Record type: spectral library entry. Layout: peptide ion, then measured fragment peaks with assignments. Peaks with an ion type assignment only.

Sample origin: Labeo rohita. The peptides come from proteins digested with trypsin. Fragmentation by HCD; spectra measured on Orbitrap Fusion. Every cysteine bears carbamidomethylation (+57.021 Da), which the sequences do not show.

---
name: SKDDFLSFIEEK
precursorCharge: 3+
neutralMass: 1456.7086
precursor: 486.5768
mz_values: [120.080,129.101,130.086,147.112,276.153,387.186,405.196,446.186,518.276,593.252,752.377]
intensity_values: [999,410,118,312,207,313,130,114,288,326,339]
assignment: ["Imm-F","y1-H2O","y1-NH3","y1","y2","y3-H2O","y3","b4","y4","b5","y6"]
Probability correct: 99%

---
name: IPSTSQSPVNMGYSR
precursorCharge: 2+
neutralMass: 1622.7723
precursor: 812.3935
mz_values: [101.070,136.075,175.117,185.091,211.142,425.209,482.230,614.298,701.344,727.321,747.345,755.846,803.882,804.388,923.431,1010.466,1138.510,1225.545,1326.592,1413.623,1510.672]
intensity_values: [81,205,318,155,196,180,205,161,161,159,183,969,233,316,999,847,332,403,256,492,167]
assignment: ["Imm-Q","Imm-Y","y1","internal PS","b2","y3","y4","b6","b7","y6","y14-NH3(2+)","y14(2+)","prec-NH3(2+)","prec-NH3(2+) iso1","y8","y9","y10","y11","y12","y13","y14"]
Probability correct: 99%

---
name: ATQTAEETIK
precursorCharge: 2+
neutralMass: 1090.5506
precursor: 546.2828
mz_values: [101.070,102.054,129.101,130.085,145.095,147.111,155.080,173.091,260.194,361.238,451.232,451.726,619.321,690.360,791.408,902.445,919.463]
intensity_values: [363,187,820,227,400,466,344,449,180,183,547,204,288,450,999,392,328]
assignment: ["Imm-Q","Imm-E","y1-H2O","y1-NH3","a2","y1","b2-H2O","b2","y2","y3","y8-H2O(2+)","y8-NH3(2+)","y5","y6","y7","y8-NH3","y8"]
Probability correct: 99%